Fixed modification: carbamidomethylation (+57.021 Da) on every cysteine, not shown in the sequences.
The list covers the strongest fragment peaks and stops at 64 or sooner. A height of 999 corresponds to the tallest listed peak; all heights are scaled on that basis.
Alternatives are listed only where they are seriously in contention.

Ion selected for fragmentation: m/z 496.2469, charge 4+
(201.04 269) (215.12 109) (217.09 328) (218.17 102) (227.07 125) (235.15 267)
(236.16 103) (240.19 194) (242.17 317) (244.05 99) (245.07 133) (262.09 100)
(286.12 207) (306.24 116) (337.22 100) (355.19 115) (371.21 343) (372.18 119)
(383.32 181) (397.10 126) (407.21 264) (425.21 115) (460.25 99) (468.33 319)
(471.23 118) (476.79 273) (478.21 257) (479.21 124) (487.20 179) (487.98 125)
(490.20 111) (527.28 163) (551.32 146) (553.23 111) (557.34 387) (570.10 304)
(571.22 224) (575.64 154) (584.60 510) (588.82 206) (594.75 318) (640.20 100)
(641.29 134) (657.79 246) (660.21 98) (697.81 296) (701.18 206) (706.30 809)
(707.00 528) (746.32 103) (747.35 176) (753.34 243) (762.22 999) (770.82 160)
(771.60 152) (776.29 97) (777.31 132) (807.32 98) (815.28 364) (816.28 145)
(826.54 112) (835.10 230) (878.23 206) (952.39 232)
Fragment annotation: [(306.24, "y2 +MR"), (407.21, "y3 +T"), (570.10, "y4 +Y"), (701.18, "y5 +M"), (815.28, "y6 +N"), (952.39, "y7 +H"), (476.79, "y7++"), (527.28, "y8++ +T"), (657.79, "y10++ +FN"), (706.30, "y11++ +P"), (770.82, "y12++ +E"), (835.10, "y13++ +K"), (557.34, "y13+++"), (594.75, "y14+++ +I"), (201.04, "b2 +SI"), (641.29, "b11++"), (707.00, "b12++ +M"), (425.21, "b4-NH3"), (286.12, "a3 or b5++"), (553.23, "b5-H2O or y4-NH3"), (584.60, "b10++ or y9++"), (816.28, "y6 13C")]
Best candidate: SIIKEPFNTHNMYTMR
Estimated confidence: 0.99
Mods: none
Calculated mass: 1980.9550 Da
Precursor mass error: +1.8 ppm
Explained intensity: 44%
Backbone bonds with an ion: 12 of 15
Protein match: Oligopeptide transport ATP-binding protein AppF (appF, P42065)
Residues: 119-134
Taxon: Bacillus subtilis
Measured neutral mass: 1980.958 Da
Order not fixed by the main ion series: S1-I2, F7-N8, M15-R16

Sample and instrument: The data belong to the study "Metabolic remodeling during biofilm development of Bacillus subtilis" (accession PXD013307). This one is from Bacillus subtilis subsp. subtilis NCIB 3610 = ATCC 6051 = DSM 10. Experimental condition: strain: NCIB 3610; material: pellicle biofilm cells; time: 32 h. Proteins were cut into peptides with trypsin. The data were collected using HCD fragmentation. Fragments were measured at unit resolution, so match them within 0.5 m/z.